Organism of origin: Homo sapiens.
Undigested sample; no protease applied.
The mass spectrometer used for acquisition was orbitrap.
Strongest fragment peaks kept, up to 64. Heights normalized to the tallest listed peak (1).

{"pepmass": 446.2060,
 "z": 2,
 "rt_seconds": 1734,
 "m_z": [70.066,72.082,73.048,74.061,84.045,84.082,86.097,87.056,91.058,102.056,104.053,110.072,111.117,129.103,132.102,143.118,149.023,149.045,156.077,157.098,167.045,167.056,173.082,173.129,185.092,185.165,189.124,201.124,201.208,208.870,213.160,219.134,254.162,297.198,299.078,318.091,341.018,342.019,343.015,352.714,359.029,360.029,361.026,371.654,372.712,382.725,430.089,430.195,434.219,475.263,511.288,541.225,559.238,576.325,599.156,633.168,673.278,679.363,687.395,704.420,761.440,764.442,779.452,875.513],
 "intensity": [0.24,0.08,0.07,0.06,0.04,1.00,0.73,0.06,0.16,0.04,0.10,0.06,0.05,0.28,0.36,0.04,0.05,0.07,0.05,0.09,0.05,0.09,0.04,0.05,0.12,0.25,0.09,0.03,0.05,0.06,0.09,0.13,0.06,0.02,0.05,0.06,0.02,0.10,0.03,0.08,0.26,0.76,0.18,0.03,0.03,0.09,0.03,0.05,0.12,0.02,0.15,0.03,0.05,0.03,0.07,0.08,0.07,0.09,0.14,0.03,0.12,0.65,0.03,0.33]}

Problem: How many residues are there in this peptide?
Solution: 9 amino acid residues.

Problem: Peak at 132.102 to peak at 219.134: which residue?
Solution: For a gap of 87.032, the match is serine (S), with residue mass 87.032.

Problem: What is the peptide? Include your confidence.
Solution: SPTGSENSL
P(correct): 95%

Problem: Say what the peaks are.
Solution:
Imm-P 70.07
Imm-T 74.06
Imm-E-H2O 84.05
Imm-L/I 86.10
Imm-N 87.06
Imm-E 102.06
y1 132.10
a2 157.10
b2 185.09
y2-H2O 201.12
y2 219.13
b5 430.20
b6-H2O 541.23
b6 559.24
b7 673.28

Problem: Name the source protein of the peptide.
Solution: Pre-mRNA-splicing regulator WTAP (WTAP, Q15007), residues 341 to 349.